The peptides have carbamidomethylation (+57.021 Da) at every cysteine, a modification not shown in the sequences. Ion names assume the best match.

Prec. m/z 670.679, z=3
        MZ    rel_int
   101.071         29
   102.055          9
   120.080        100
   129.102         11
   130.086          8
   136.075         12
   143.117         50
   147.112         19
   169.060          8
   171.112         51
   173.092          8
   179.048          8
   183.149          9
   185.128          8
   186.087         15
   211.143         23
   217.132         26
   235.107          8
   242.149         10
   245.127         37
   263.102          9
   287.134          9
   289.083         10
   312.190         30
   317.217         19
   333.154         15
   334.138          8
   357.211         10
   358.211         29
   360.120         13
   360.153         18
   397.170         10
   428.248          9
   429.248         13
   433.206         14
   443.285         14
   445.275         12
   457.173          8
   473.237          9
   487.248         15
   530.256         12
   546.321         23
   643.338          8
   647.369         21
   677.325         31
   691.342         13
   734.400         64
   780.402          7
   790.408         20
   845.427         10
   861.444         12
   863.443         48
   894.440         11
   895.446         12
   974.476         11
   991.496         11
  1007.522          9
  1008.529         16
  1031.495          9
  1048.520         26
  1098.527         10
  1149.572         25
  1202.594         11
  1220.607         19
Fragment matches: 147.112 -> y1 +K | 317.217 -> y3 +GL | 445.275 -> y4 +Q | 546.321 -> y5 +T | 647.369 -> y6 +T | 734.400 -> y7 +S | 863.443 -> y8 +E | 991.496 -> y9 +Q | 1048.520 -> y10 +G | 1149.572 -> y11 +T | 1220.607 -> y12 +A | 171.112 -> b2 +VA | 433.206 -> b4 +FD | 530.256 -> b5 +P | 677.325 -> b6 +F | 790.408 -> b7 +L | 861.444 -> b8 +A | 129.102 -> y1-18 | 130.086 -> y1-17 | 428.248 -> y4-17 | 845.427 -> y8-18 | 974.476 -> y9-17 | 487.248 -> y9-18^2 | 1031.495 -> y10-17 | 1202.594 -> y12-18 | 780.402 -> y15-18^2 | 143.117 -> a2 | 173.092 -> internal AT | 185.128 -> internal LA | 186.087 -> internal GQ | 217.132 -> internal PF-28 | 235.107 -> internal FD-28 | 245.127 -> internal PF | 263.102 -> internal FD | 287.134 -> internal TGQ | 334.138 -> internal AFD | 358.211 -> internal PFL | 360.153 -> internal FDP | 429.248 -> internal PFLA | 473.237 -> internal DPFL | 101.071 -> Q immonium | 102.055 -> E immonium | 120.080 -> F immonium
Leading candidate: VAFDPFLATGQESTTQGLK
Chance of being right: 0.99
Other candidates: nothing close
Mods: none
Elemental formula: C90H140N22O30
Monoisotopic mass: 2009.0106 Da
Source protein: Uncharacterized protein LOC116290232 (LOC116290232, A0A6P8H9G2)
Position in protein: 118-136
Order not shown by the fragments: V1-A2, F3-D4, G17-L18

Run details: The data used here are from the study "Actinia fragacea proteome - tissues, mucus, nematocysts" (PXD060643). Sample source (organism): Actinia fragacea. The sample: extract: SDT buffer protein extract, trypsin digest. enzyme=trypsin. Mass spectrometer used: Q Exactive HF.